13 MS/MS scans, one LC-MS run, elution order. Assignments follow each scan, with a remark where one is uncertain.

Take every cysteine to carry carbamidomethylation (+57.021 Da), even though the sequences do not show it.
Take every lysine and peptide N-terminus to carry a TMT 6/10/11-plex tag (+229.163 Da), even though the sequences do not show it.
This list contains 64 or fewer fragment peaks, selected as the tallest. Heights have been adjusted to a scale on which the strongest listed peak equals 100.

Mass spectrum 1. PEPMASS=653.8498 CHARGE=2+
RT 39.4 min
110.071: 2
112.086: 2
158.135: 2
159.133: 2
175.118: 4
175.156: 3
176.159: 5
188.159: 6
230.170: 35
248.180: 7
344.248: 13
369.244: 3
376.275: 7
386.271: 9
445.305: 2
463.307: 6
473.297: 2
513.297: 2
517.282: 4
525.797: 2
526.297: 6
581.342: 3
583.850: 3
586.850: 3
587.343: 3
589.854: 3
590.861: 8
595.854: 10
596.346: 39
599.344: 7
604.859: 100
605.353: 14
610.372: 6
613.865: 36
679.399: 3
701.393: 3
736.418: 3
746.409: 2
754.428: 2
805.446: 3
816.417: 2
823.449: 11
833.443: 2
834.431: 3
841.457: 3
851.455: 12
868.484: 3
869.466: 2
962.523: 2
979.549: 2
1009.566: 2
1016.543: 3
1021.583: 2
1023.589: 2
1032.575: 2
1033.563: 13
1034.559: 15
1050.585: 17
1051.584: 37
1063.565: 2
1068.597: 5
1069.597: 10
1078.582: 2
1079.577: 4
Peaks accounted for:
y1 +K: 376.275
y2 +S: 463.307
y3 +F: 610.372
b1 +R: 386.271
b2 +S: 473.297
y4-H3PO4: 679.399
y5-H3PO4: 736.418
y6-H3PO4: 823.449
b3-NH3: 513.297
b4-H3PO4: 599.344
b5-H3PO4: 746.409
b6-H3PO4: 833.443
a2: 445.305
parent-H3PO4(2+): 604.859
imm. R-NH3: 112.086
whole tag: 230.170
Plausible peptides:
1. RSGS[Phospho]FSK	probable
Chemical formula: C48[13C]8H94N13[15N]2O18P
Measured neutral mass: 1305.685 Da
Residues the ladder does not order: G3-S4

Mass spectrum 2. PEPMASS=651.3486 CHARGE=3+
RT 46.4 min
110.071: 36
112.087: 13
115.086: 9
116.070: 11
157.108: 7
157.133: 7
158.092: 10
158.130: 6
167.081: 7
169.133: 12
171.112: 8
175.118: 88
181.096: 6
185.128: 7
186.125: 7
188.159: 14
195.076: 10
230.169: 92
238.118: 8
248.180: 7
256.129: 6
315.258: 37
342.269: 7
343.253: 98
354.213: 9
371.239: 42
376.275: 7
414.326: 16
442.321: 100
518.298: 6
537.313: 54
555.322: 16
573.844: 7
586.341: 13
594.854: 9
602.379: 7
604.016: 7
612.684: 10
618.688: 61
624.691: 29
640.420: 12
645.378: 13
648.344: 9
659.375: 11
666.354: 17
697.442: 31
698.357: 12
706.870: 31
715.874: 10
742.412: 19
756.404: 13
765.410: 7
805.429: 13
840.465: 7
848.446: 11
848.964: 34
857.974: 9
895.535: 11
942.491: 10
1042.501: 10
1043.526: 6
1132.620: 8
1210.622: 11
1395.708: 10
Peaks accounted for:
y1 +R: 175.118
y3 +PV: 371.239
y3(2+): 186.125
b1 +L: 343.253
b2 +V: 442.321
b4 +PT: 640.420
b5 +G: 697.442
b7 +PT: 895.535
b9(2+) +HR: 594.854
b10(2+) +E: 659.375
y1-H2O: 157.108
y1-NH3: 158.092
y3-NH3: 354.213
y5-H3PO4: 537.313
y6-H3PO4: 666.354
y13-H3PO4(2+): 706.870
y14-H3PO4(2+): 756.404
b9-NH3(2+): 586.341
b12-H3PO4(2+): 742.412
b14-H3PO4(2+): 840.465
a1: 315.258
a2: 414.326
parent-H3PO4(3+): 618.688
PTG-H2O internal: 238.118
PTG internal: 256.129
imm. H: 110.071
imm. R-NH3: 112.087
whole tag: 230.169
Plausible peptides:
1. LVPTGPTHREPS[Phospho]PVR	confident
Chemical formula: C80[13C]4H140N24[15N]O26P
Source protein: Palmitoyltransferase ZDHHC5 (ZDHHC5, Q9C0B5)
Measured neutral mass: 1951.024 Da
Residues the ladder does not order: P3-T4, P6-T7, H8-R9, P11-S12, P13-V14

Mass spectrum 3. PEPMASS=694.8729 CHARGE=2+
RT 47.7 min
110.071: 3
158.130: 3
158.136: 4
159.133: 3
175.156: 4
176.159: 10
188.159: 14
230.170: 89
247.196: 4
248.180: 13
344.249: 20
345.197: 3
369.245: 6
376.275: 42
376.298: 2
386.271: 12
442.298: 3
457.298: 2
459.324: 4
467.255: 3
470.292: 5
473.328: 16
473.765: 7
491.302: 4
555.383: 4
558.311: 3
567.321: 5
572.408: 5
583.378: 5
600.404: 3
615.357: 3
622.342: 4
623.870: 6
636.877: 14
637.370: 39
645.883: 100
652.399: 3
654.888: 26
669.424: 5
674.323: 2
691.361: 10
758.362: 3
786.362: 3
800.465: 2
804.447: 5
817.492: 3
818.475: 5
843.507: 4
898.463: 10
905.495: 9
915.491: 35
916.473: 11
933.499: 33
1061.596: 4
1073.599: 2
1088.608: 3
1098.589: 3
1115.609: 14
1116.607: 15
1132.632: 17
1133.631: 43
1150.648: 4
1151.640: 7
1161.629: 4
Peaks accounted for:
y1 +K: 376.275
y2 +D: 491.302
y3 +M: 622.342
b1 +R: 386.271
b3 +TL: 600.404
y4-H3PO4: 691.361
y5-H3PO4: 804.447
y6-H3PO4: 905.495
b2-NH3: 470.292
b3-NH3: 583.378
b4-H3PO4: 669.424
b5-H3PO4: 800.465
b6-H3PO4: 915.491
a2: 459.324
a3: 572.408
parent-H3PO4(2+): 645.883
whole tag: 230.170
Plausible peptides:
1. RTLS[Phospho]MDK	confident
Chemical formula: C50[13C]8H104N13[15N]2O19PS
Source protein: ATP-dependent 6-phosphofructokinase, liver type (PFKL, P17858)
Measured neutral mass: 1387.731 Da
Residues the ladder does not order: T2-L3

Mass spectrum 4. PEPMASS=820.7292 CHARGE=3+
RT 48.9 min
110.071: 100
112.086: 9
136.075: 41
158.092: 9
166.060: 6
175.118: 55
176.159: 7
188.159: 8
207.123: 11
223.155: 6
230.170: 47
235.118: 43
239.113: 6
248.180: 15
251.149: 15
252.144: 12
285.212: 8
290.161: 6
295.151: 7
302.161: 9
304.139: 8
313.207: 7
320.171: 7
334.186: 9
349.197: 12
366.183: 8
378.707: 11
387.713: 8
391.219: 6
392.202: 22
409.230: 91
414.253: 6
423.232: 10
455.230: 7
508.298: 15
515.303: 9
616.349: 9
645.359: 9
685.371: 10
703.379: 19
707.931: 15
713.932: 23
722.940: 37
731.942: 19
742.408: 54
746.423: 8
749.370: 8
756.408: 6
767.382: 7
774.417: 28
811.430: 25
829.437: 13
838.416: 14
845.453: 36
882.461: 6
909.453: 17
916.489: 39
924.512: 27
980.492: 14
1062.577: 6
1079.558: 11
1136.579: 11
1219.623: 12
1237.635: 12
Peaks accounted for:
y1 +R: 175.118
y3 +PH: 409.230
y4 +V: 508.298
y5 +H: 645.359
y6 +P: 742.408
b5: 767.382
b6 +A: 838.416
b7 +A: 909.453
b8 +A: 980.492
y1-NH3: 158.092
y2-NH3: 295.151
y3-H2O: 391.219
y3-NH3: 392.202
y7-H3PO4: 811.430
y8-H3PO4: 924.512
b2-CH4SO: 414.253
b3-CH4SO: 515.303
b4-CH4SO: 616.349
b5-CH4SO: 703.379
b5-H2O: 749.370
b6-CH4SO: 774.417
b7-CH4SO: 845.453
b8-CH4SO: 916.489
b9-CH4SO: 1079.558
b10-CH4SO: 1136.579
PH-CO internal: 207.123
HL-CO internal: 223.155
PH internal: 235.118
TH internal: 239.113
HL internal: 251.149
PHV internal: 334.186
imm. H: 110.071
imm. R-NH3: 112.086
imm. Y: 136.075
whole tag: 230.170
Plausible peptides:
1. M[Oxidation]TTTSAAAYGTHLS[Phospho]PHVPHR	probable
Chemical formula: C100[13C]4H164N30[15N]O34PS
Source protein: Integrin beta-4 (ITGB4, P16144)
Measured neutral mass: 2459.166 Da
Residues the ladder does not order: M1-S5, Y9-S14, P18-H19

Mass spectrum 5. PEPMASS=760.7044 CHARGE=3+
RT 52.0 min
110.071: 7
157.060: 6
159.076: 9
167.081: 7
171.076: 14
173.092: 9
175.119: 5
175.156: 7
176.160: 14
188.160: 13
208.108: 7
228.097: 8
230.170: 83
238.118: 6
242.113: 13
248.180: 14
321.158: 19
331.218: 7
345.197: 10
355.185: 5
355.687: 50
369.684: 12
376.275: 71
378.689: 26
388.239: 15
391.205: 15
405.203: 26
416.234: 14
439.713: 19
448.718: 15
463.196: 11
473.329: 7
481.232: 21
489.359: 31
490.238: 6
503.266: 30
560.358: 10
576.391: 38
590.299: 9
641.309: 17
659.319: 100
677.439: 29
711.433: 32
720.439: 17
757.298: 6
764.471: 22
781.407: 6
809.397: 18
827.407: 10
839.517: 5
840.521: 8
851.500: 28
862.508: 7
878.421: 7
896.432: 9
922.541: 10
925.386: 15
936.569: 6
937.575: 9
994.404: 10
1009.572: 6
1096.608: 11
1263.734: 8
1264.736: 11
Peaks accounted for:
y1 +K: 376.275
y2 +L: 489.359
y3 +S: 576.391
y4 +T: 677.439
y5 +S: 764.471
y6 +S: 851.500
y7 +A: 922.541
y8 +S: 1009.572
y9 +S: 1096.608
b1 +D: 345.197
b2 +A: 416.234
b3 +S: 503.266
b4 +S: 590.299
b5 +S[Phospho]: 757.298
b7 +PA: 925.386
b5-H3PO4: 659.319
b7-H3PO4: 827.407
b8-H2O: 994.404
a2: 388.239
AS internal: 159.076
TA internal: 173.092
whole tag: 230.170
Plausible peptides:
1. DASSS[Phospho]PASTASSASSTSLK	probable
Chemical formula: C84[13C]8H157N22[15N]2O40P
Source protein: Transducin-like enhancer protein 1 (TLE1, Q04724)
Measured neutral mass: 2279.091 Da
Residues the ladder does not order: P6-A7, S8-A10

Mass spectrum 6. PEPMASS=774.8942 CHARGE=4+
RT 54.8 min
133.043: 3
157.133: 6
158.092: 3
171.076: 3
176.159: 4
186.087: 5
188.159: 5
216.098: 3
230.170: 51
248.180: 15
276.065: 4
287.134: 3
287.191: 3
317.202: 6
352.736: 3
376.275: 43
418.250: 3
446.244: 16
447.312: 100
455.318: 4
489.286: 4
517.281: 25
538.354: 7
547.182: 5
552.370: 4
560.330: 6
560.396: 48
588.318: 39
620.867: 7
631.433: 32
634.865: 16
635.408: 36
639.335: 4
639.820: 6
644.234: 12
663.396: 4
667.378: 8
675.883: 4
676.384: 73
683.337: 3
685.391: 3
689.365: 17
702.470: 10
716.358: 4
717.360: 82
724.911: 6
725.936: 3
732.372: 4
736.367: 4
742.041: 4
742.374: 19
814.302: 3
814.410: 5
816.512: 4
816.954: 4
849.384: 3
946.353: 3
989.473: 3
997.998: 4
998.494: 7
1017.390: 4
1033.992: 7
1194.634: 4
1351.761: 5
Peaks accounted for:
y1 +K: 376.275
y2 +A: 447.312
y3 +I: 560.396
y4 +A: 631.433
y5 +A: 702.470
y6 +N: 816.512
b1 +S: 317.202
b2 +E: 446.244
b3 +A: 517.281
b4 +A: 588.318
b5 +E: 717.360
b6 +P: 814.410
b8(2+) +PK: 634.865
b14(2+): 989.473
b9-H3PO4: 1351.761
b9-H3PO4(2+): 676.384
b10-H3PO4(2+): 724.911
b12-H3PO4(2+): 816.954
b15-H3PO4(2+): 997.998
a2: 418.250
a3: 489.286
a5: 689.365
NA-CO internal: 158.092
NA internal: 186.087
TN internal: 216.098
CD internal: 276.065
TNA internal: 287.134
PK internal: 455.318
PSSCD internal: 547.182
PPK internal: 552.370
PPSSCD internal: 644.234
imm. C(cam): 133.043
whole tag: 230.170
b15-H3PO4(2+) 13C: 998.494
Plausible peptides:
1. SEAAEPPKT[Phospho]PPSSCDSTNAAIAK	confident
Chemical formula: C120[13C]12H218N30[15N]3O47PS
Source protein: N-lysine methyltransferase KMT5A (KMT5A, Q9NQR1)
Measured neutral mass: 3095.548 Da
Residues the ladder does not order: P7-K8, T9-C14, D15-T17

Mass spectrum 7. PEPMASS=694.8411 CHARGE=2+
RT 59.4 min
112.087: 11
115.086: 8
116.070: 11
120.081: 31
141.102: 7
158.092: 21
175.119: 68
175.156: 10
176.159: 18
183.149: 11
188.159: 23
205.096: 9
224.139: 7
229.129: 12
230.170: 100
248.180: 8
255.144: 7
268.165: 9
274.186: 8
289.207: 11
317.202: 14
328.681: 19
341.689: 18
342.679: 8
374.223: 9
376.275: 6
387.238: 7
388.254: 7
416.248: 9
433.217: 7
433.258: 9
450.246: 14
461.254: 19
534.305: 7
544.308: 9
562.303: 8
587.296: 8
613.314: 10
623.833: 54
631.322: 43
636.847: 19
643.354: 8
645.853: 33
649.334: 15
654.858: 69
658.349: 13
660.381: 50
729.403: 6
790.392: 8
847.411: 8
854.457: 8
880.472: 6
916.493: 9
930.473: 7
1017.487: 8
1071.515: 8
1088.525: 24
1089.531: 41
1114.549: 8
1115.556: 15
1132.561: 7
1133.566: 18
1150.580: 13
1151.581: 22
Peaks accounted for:
y1 +R: 175.119
y4 +GFA: 450.246
y6 +PL: 660.381
b1 +S: 317.202
b2 +G: 374.223
b3 +S: 461.254
b4 +T: 562.303
y1-NH3: 158.092
y2-NH3: 229.129
y4-NH3: 433.217
y6-NH3: 643.354
y7-H3PO4: 729.403
b5-H3PO4: 631.322
a1: 289.207
a3: 433.258
a4: 534.305
parent-H3PO4(2+): 645.853
PLG internal: 268.165
imm. R-NH3: 112.087
imm. F: 120.081
whole tag: 230.170
Plausible peptides:
1. SGSTS[Phospho]PLGFAR	confident
Chemical formula: C54[13C]4H95N15[15N]O21P
Source protein: Serine/threonine-protein kinase ULK1 (ULK1, O75385)
Measured neutral mass: 1387.668 Da
Residues the ladder does not order: P6-L7, G8-A10

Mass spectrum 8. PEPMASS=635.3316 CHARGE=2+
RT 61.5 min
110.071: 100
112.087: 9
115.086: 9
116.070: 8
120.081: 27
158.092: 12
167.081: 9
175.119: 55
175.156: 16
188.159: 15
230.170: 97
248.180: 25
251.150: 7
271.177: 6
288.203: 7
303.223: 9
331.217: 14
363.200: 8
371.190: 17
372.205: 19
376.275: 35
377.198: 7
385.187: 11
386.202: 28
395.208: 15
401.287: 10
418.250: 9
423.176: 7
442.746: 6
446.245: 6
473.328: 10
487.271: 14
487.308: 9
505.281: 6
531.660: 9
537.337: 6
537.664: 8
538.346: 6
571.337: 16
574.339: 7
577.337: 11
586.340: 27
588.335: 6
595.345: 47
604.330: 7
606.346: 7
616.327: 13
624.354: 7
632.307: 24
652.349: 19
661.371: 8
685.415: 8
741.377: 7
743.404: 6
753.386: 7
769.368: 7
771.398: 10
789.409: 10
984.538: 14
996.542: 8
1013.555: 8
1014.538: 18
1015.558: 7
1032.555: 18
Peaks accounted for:
y1 +R: 175.119
y2 +L: 288.203
y3 +L: 401.287
y4 +H: 538.346
y5 +F: 685.415
b1 +T: 331.217
b2 +S: 418.250
y1-NH3: 158.092
y2-NH3: 271.177
b3-H3PO4: 487.271
b5-H3PO4: 771.398
b5-H3PO4(2+): 386.202
b6-H3PO4(2+): 442.746
a1: 303.223
parent-H3PO4(2+): 586.340
imm. H: 110.071
imm. R-NH3: 112.087
imm. F: 120.081
whole tag: 230.170
Plausible peptides:
1. TSS[Phospho]FHLLR	probable
Chemical formula: C51[13C]4H90N14[15N]O17P
Source protein: Proline-rich protein 12 (PRR12, Q9ULL5)
Measured neutral mass: 1268.649 Da
Residues the ladder does not order: none

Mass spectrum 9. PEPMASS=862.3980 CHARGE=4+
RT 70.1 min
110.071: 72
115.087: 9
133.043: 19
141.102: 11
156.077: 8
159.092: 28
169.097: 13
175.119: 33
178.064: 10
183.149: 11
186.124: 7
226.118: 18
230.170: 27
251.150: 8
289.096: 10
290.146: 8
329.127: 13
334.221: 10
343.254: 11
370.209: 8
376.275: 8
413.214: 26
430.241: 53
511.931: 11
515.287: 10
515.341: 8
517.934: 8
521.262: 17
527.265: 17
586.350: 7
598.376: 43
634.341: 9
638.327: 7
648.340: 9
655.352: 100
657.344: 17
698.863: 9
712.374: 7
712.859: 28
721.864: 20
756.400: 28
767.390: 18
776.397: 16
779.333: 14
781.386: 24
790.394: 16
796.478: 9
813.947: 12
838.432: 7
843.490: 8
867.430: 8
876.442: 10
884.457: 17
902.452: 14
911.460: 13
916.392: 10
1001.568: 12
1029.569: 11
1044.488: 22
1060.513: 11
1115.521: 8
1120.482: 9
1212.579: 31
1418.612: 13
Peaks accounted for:
y1 +R: 175.119
y4 +PSA: 430.241
y6 +PQ: 655.352
y7 +T: 756.400
y8 +Q: 884.457
y9 +C: 1044.488
y10 +A: 1115.521
y11 +P: 1212.579
b3 +RAE: 586.350
b6 +LGS: 843.490
b7 +W: 1029.569
b7(2+): 515.287
y4-NH3: 413.214
y6-NH3: 638.327
y8-NH3: 867.430
b10-H3PO4(2+): 657.344
b11-H3PO4(2+): 721.864
b12-H3PO4(2+): 790.394
b14-H3PO4(2+): 911.460
a7: 1001.568
PA-CO internal: 141.102
PA internal: 169.097
PQ internal: 226.118
HL internal: 251.150
CQ internal: 289.096
PAC internal: 329.127
imm. H: 110.071
imm. C(cam): 133.043
imm. W: 159.092
whole tag: 230.170
Plausible peptides:
1. RAELGSWS[Phospho]SQEHLEWEPACQTPQPSAR	possible
2. RAELGSWSS[Phospho]QEHLEWEPACQTPQPSAR	possible
The site of the modification is ambiguous.
Source protein: Kinesin-like protein KIFC3 (KIFC3, Q9BVG8)
Measured neutral mass: 3445.563 Da

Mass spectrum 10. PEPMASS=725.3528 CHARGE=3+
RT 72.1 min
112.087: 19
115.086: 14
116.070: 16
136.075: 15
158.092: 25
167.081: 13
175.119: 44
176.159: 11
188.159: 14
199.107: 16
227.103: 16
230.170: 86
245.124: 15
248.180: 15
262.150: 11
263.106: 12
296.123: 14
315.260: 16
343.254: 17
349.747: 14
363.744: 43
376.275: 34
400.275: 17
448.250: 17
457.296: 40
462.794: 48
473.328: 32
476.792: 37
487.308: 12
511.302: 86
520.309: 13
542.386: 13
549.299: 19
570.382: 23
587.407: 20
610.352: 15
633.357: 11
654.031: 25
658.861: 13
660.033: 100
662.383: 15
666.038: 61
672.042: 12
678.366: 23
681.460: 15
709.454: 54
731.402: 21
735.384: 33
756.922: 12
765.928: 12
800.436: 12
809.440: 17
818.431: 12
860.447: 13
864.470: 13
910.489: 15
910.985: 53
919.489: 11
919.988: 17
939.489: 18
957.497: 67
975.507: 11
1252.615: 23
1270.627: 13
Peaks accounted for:
y1 +R: 175.119
y2 +S: 262.150
y4 +SV: 448.250
y5 +T: 549.299
y6 +L: 662.383
b1 +L: 343.254
b2 +G: 400.275
b3 +G: 457.296
b4 +L: 570.382
b5(2+) +R: 363.744
b7(2+) +PE: 476.792
y1-NH3: 158.092
y2-NH3: 245.124
y7-H3PO4: 731.402
y8-H3PO4: 860.447
y9-H3PO4: 957.497
b5-NH3: 709.454
b8-H3PO4(2+): 511.302
a1: 315.260
a4: 542.386
imm. R-NH3: 112.087
whole tag: 230.170
Plausible peptides:
1. LGGLRPES[Phospho]PES[Phospho]LTSVSR	confident
Chemical formula: C83[13C]4H151N24[15N]O35P2
Source protein: Coiled-coil domain-containing protein 86 (CCDC86, Q9H6F5)
Measured neutral mass: 2173.037 Da
Residues the ladder does not order: P6-E7, S8-S11, S14-V15

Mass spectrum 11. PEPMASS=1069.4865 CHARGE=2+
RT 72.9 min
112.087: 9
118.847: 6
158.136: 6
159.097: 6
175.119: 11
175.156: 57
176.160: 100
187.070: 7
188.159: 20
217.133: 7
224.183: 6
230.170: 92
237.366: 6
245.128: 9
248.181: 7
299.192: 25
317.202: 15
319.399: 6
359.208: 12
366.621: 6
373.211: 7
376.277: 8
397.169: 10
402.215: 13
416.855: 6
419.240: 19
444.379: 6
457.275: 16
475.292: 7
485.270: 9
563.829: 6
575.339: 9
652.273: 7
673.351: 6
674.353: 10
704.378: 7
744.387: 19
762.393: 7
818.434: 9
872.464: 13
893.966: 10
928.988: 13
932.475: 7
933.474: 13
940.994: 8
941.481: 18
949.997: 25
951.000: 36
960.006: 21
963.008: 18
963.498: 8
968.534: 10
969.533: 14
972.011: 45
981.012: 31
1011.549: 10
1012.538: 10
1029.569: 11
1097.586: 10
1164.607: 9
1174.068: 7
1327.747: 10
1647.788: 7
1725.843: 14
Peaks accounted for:
y1 +R: 175.119
y3 +PF: 419.240
y4 +R: 575.339
y5 +E: 704.378
b1 +S: 317.202
b5: 762.393
y3-NH3: 402.215
y10-H3PO4: 1097.586
b2-H2O: 485.270
b4-H2O: 673.351
b5-H2O: 744.387
imm. R-NH3: 112.087
whole tag: 230.170
Plausible peptides:
1. SWSTAT[Phospho]S[Phospho]PLGGERPFR	possible
2. S[Phospho]WSTATS[Phospho]PLGGERPFR	unlikely
The site of the modification is ambiguous.
Source protein: LIM and calponin homology domains-containing protein 1 (LIMCH1, Q9UPQ0)
Measured neutral mass: 2136.958 Da

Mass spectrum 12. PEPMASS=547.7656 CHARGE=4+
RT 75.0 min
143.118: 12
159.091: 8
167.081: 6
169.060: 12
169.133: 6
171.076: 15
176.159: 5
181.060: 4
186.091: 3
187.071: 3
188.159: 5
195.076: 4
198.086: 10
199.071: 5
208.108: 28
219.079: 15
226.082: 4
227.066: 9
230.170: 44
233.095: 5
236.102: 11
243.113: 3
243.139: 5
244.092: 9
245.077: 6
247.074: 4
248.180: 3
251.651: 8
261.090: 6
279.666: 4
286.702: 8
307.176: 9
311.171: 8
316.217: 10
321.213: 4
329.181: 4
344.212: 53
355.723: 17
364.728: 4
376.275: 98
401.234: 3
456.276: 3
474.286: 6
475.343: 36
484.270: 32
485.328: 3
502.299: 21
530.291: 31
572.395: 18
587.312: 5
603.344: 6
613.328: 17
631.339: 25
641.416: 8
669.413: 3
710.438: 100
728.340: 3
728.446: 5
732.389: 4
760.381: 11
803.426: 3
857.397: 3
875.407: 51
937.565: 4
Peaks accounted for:
y1 +K: 376.275
y2 +V: 475.343
y3 +P: 572.395
y3(2+): 286.702
b1 +N: 344.212
b2 +W: 530.291
b3 +T: 631.339
b4 +E: 760.381
b5 +D: 875.407
y4-H3PO4: 641.416
y4-H3PO4(2+): 321.213
y5-H3PO4: 728.446
y5-H3PO4(2+): 364.728
b3-H2O: 613.328
b5-H2O: 857.397
a1: 316.217
a2: 502.299
a3: 603.344
a4: 732.389
EG-H2O internal: 169.060
EG internal: 187.071
DM-CO internal: 219.079
EGG-H2O internal: 226.082
ED-H2O internal: 227.066
ME-CO internal: 233.095
EGG internal: 244.092
ED internal: 245.077
DM internal: 247.074
ME internal: 261.090
imm. W: 159.091
whole tag: 230.170
Plausible peptides:
1. NWTEDMEGGISS[Phospho]PVK	confident
Chemical formula: C86[13C]8H149N20[15N]2O33PS
Source protein: Nuclear factor 1 C-type (NFIC, P08651)
Measured neutral mass: 2187.033 Da
Residues the ladder does not order: M6-S12

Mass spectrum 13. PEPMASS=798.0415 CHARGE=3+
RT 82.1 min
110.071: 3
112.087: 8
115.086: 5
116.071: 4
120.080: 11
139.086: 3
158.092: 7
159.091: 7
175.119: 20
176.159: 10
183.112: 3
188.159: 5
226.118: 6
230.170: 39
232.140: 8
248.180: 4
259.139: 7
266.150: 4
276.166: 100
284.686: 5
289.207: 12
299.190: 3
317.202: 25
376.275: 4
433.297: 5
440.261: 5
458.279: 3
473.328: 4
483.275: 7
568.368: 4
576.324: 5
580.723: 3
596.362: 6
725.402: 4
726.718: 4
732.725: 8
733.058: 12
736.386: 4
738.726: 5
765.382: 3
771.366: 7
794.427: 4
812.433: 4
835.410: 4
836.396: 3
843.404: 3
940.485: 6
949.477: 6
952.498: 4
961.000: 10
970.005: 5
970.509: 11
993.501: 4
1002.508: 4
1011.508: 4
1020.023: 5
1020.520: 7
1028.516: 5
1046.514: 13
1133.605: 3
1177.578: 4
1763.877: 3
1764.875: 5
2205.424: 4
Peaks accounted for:
y1 +R: 175.119
y2 +T: 276.166
y7: 765.382
y9 +PS: 949.477
y10 +P: 1046.514
b1 +S: 317.202
y1-NH3: 158.092
y2-NH3: 259.139
y8-NH3: 835.410
y10-H2O: 1028.516
y14-H3PO4(2+): 736.386
b3-H3PO4: 483.275
b4-H3PO4: 596.362
b5-H3PO4: 725.402
b6-H3PO4: 812.433
b16-H3PO4(2+): 952.498
a1: 289.207
imm. R-NH3: 112.087
imm. F: 120.080
whole tag: 230.170
Plausible peptides:
1. SPS[Phospho]LESLS[Phospho]RPPSLGFGDTR	probable
2. S[Phospho]PSLESLS[Phospho]RPPSLGFGDTR	unlikely
The site of the modification is ambiguous.
Chemical formula: C94[13C]4H161N26[15N]O38P2
Source protein: Cytospin-B (SPECC1, Q5M775)
Measured neutral mass: 2391.103 Da
Residues the ladder does not order: P2-R9, P11-S12, L13-D17

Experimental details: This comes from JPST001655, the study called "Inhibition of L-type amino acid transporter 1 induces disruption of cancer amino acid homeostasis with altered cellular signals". Source organism: Homo sapiens. Tryptic phosphopeptides enriched by Fe(III)-IMAC, TMT 10-plex labeled, mixed, high pH C18 fractionated; nano LC-MS/MS on Q Exactive, MS2-based TMT quantitation. Recorded for this sample: material: biliary tract cancer cells; strain: KKU-100; time: 30 min; extract: Fe(III)-IMAC phosphopeptide enrichment. The protease used was trypsin. Instrument for these spectra: Q Exactive.